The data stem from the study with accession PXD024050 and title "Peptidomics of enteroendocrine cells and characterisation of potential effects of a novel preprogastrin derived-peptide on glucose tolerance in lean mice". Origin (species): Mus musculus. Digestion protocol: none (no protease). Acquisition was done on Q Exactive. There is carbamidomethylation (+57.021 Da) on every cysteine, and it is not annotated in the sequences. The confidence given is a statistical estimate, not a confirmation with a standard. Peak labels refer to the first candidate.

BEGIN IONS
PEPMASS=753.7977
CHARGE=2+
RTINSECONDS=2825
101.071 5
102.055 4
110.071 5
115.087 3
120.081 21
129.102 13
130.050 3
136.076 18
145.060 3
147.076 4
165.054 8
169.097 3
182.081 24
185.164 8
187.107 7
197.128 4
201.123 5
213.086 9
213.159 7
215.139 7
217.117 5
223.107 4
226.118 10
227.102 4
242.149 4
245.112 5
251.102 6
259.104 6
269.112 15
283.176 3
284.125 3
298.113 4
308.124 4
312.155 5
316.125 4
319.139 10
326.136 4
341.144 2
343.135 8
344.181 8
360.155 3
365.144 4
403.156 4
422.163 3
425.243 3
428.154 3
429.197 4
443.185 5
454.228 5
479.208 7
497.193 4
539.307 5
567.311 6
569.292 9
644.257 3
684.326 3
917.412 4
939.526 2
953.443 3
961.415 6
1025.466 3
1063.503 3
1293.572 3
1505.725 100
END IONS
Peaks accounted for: 120.081 imm F | 136.076 imm Y | 182.081 y1 | 251.102 y2-H2O | 259.104 GSN internal | 269.112 y2 | 308.124 y3-H2O | 319.139 b3 | 326.136 y3 | 365.144 y4-H2O | 422.163 y5-H2O | 497.193 y6 | 644.257 y7
Top candidate: NGFGNDGSNFGGGGSY - 0.90
PTMs: none | Theoretical neutral mass: 1505.5807 Da | Cleavages seen: 6 of 15 | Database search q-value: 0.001 | Observed mass: 1505.581 Da